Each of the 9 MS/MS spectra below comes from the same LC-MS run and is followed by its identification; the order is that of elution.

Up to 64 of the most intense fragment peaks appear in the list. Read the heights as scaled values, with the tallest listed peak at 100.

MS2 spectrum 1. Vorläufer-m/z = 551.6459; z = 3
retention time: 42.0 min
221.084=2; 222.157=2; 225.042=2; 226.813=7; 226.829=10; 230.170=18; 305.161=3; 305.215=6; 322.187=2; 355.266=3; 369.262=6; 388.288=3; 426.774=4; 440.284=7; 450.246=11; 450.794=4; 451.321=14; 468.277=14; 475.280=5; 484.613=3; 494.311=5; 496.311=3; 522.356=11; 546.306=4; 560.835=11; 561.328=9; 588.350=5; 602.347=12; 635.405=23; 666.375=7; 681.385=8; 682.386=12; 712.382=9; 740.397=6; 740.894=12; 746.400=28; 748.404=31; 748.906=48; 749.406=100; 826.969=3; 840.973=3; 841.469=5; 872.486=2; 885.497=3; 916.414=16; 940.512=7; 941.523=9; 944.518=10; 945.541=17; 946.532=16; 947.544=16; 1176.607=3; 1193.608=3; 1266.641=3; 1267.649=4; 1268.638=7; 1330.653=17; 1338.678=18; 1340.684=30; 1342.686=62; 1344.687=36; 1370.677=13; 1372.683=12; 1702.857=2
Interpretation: (tmtpro)-K(tmtpro)YSSEQFR
Chance of being right: 0.90
Explained intensity: 10%; Order not fixed by the main ion series: S4-E5, F7-R8
Peak identities: [(322.187, "y2"), (450.246, "y3"), (916.414, "y7"), (369.262, "b1++"), (450.794, "b2++"), (494.311, "b3++"), (602.347, "b5++"), (666.375, "b6++"), (305.161, "y2-NH3"), (826.969, "parent++"), (305.215, "whole tag")]

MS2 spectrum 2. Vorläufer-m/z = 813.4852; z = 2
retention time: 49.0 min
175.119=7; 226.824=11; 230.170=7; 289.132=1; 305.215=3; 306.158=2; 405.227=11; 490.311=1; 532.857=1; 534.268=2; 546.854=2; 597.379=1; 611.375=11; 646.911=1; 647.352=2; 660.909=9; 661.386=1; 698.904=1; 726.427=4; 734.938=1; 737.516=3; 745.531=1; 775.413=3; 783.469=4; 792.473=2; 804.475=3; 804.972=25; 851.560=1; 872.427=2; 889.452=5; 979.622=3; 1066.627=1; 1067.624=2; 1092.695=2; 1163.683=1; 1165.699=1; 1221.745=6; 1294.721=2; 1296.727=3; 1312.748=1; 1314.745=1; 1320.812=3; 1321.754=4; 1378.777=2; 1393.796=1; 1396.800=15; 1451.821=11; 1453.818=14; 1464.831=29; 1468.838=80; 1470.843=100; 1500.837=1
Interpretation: (tmtpro)-K(tmtpro)NQLEVMR
Chance of being right: 0.99
Explained intensity: 26%; Order not fixed by the main ion series: none
Peak identities: [(175.119, "y1"), (306.158, "y2"), (405.227, "y3"), (534.268, "y4"), (647.352, "y5"), (775.413, "y6"), (889.452, "y7"), (737.516, "b1"), (851.560, "b2"), (979.622, "b3"), (1092.695, "b4"), (546.854, "b4++"), (1221.745, "b5"), (611.375, "b5++"), (1320.812, "b6"), (660.909, "b6++"), (726.427, "b7++"), (289.132, "y2-NH3"), (872.427, "y7-NH3"), (804.475, "parent-H2O++"), (804.972, "parent-NH3++"), (305.215, "whole tag")]

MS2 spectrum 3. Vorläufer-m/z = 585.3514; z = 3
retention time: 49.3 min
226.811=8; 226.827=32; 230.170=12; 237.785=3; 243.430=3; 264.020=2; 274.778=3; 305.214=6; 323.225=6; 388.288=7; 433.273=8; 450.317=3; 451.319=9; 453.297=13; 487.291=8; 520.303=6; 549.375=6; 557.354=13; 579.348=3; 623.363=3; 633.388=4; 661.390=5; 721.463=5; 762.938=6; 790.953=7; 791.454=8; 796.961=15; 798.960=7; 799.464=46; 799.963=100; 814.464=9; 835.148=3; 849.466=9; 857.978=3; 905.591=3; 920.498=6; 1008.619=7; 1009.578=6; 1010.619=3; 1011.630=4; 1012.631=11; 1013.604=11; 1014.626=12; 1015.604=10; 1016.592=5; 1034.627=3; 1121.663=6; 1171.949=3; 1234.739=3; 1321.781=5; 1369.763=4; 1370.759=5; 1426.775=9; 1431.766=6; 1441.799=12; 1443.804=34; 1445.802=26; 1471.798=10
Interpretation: (tmtpro)-QSISEAINK(tmtpro)R
Chance of being right: 0.90
Explained intensity: 15%; Order not fixed by the main ion series: N8-R10
Peak identities: [(721.463, "y3"), (905.591, "y5"), (453.297, "y5++"), (1034.627, "y6"), (1121.663, "y7"), (1234.739, "y8"), (1321.781, "y9"), (661.390, "y9++"), (433.273, "b1"), (520.303, "b2"), (633.388, "b3"), (849.466, "b5"), (920.498, "b6"), (579.348, "parent-H2O+++"), (305.214, "whole tag")]

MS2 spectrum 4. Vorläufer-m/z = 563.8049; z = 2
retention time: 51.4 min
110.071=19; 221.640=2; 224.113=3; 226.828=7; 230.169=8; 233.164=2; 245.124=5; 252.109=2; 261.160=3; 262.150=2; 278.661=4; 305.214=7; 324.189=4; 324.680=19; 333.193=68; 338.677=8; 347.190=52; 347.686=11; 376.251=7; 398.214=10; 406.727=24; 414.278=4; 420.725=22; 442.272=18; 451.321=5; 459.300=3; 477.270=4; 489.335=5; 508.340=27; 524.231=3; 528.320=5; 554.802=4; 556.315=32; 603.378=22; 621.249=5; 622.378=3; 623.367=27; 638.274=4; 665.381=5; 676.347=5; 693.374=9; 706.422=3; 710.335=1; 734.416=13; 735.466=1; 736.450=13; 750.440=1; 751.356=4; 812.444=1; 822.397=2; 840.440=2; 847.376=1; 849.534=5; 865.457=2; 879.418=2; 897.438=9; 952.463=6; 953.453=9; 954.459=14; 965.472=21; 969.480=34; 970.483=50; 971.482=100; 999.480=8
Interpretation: (tmtpro)-AINMMSR
Chance of being right: 0.90
Explained intensity: 11%; Order not fixed by the main ion series: S6-R7
Peak identities: [(262.150, "y2"), (524.231, "y4"), (638.274, "y5"), (751.356, "y6"), (376.251, "b1"), (489.335, "b2"), (603.378, "b3"), (734.416, "b4"), (865.457, "b5"), (245.124, "y2-NH3"), (621.249, "y5-NH3"), (706.422, "a4"), (554.802, "parent-H2O++"), (305.214, "whole tag")]

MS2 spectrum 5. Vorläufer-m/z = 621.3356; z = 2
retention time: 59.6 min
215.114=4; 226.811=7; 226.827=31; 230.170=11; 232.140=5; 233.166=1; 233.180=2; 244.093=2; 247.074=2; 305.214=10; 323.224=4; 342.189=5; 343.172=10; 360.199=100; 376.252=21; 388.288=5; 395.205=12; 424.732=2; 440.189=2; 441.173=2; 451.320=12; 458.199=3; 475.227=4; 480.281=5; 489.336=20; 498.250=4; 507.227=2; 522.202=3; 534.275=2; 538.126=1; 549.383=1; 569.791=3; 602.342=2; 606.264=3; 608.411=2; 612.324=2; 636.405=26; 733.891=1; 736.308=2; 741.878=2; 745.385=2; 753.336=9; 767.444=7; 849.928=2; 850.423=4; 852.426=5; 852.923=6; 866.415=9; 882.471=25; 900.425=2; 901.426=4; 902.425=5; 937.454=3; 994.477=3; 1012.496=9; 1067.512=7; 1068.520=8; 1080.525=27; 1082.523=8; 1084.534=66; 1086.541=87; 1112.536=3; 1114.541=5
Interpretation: (tmtpro)-AIFMDQGR
Chance of being right: 0.99
Explained intensity: 42%; Order not fixed by the main ion series: G7-R8
Peak identities: [(232.140, "y2"), (360.199, "y3"), (475.227, "y4"), (606.264, "y5"), (753.336, "y6"), (866.415, "y7"), (376.252, "b1"), (489.336, "b2"), (636.405, "b3"), (767.444, "b4"), (882.471, "b5"), (215.114, "y2-NH3"), (342.189, "y3-H2O"), (343.172, "y3-NH3"), (458.199, "y4-NH3"), (736.308, "y6-NH3"), (608.411, "a3"), (612.324, "parent-H2O++"), (507.227, "internal IFMD"), (522.202, "internal FMDQ"), (305.214, "whole tag")]

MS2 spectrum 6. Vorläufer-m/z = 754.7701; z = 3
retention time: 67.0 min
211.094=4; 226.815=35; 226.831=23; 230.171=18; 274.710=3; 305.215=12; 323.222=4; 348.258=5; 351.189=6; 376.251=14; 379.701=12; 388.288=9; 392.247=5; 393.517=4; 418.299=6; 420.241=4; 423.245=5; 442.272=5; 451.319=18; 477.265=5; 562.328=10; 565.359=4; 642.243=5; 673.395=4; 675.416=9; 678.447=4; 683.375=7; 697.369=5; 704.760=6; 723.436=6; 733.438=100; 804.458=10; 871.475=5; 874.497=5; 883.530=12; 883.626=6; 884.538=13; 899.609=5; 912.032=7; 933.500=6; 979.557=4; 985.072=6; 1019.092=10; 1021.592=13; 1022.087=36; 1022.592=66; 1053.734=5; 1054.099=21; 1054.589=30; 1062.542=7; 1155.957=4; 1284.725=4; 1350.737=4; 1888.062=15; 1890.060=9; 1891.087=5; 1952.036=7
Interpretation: (tmtpro)-AWLEEEM(ox)GIK(tmtpro)K(tmtpro)
Chance of being right: 0.90
Explained intensity: 30%; Order not fixed by the main ion series: G8-I9
Peak identities: [(451.319, "y1"), (883.626, "y2"), (1053.734, "y4"), (376.251, "b1"), (562.328, "b2"), (675.416, "b3"), (804.458, "b4"), (933.500, "b5"), (1062.542, "b6"), (348.258, "a1"), (733.438, "parent-CH4SO+++"), (305.215, "whole tag")]

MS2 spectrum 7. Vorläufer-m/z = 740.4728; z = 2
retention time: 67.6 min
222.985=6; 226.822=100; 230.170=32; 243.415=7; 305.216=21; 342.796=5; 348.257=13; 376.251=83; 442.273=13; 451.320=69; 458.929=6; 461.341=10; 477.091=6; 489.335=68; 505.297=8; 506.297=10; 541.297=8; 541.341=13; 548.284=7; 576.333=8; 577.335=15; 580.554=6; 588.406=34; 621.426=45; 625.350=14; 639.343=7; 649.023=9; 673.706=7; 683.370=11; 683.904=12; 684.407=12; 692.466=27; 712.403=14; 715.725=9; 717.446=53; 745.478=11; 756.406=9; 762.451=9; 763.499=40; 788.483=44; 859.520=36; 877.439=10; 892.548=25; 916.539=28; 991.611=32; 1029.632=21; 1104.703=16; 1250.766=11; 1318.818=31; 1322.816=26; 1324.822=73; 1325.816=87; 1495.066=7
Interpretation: (tmtpro)-AIVEAAGLK(tmtpro)
Chance of being right: 0.99
Explained intensity: 52%; Order not fixed by the main ion series: none
Peak identities: [(451.320, "y1"), (621.426, "y3"), (692.466, "y4"), (763.499, "y5"), (892.548, "y6"), (991.611, "y7"), (1104.703, "y8"), (376.251, "b1"), (489.335, "b2"), (588.406, "b3"), (717.446, "b4"), (788.483, "b5"), (859.520, "b6"), (916.539, "b7"), (1029.632, "b8"), (348.257, "a1"), (461.341, "a2"), (305.216, "whole tag")]

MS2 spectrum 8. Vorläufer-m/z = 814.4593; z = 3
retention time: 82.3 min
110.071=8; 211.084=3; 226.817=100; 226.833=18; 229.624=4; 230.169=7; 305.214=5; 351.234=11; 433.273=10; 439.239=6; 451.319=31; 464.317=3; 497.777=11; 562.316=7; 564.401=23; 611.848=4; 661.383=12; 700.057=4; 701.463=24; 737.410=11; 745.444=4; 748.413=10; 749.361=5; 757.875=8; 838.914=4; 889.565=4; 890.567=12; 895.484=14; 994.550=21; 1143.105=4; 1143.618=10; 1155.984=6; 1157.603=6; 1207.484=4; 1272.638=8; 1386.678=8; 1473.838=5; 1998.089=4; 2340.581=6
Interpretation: (tmtpro)-QEVSFVYDNQLLHLK(tmtpro)
Chance of being right: 0.99
Explained intensity: 45%; Order not fixed by the main ion series: none
Peak identities: [(451.319, "y1"), (564.401, "y2"), (701.463, "y3"), (351.234, "y3++"), (464.317, "y5++"), (433.273, "b1"), (562.316, "b2"), (661.383, "b3"), (748.413, "b4"), (895.484, "b5"), (994.550, "b6"), (1157.603, "b7"), (1272.638, "b8"), (1386.678, "b9"), (110.071, "immonium H"), (305.214, "whole tag")]

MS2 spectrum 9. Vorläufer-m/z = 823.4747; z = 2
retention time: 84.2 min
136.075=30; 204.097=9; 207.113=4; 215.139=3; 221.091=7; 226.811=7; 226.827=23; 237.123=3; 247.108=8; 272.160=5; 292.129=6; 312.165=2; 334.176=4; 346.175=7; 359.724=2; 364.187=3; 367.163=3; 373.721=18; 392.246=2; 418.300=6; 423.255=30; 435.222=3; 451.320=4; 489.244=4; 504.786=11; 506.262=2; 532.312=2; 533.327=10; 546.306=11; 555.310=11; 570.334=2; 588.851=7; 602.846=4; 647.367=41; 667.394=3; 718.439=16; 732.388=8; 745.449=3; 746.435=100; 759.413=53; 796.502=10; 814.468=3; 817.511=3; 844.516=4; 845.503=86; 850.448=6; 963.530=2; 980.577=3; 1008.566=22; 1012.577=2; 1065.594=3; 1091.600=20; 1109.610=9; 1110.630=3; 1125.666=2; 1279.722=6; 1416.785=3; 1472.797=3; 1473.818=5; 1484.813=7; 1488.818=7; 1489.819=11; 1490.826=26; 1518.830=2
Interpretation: (tmtpro)-SELTDLLLQGPR
Chance of being right: 0.90
Explained intensity: 4%; Order not fixed by the main ion series: T4-D5, L8-R12
Peak identities: [(570.334, "y5"), (796.502, "y7"), (1012.577, "y9"), (1125.666, "y10"), (392.246, "b1"), (850.448, "b5"), (963.530, "b6"), (312.165, "y3-NH3"), (814.468, "parent-H2O++")]

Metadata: The peptides result from digestion with trypsin. The instrument used was Orbitrap Fusion Lumos.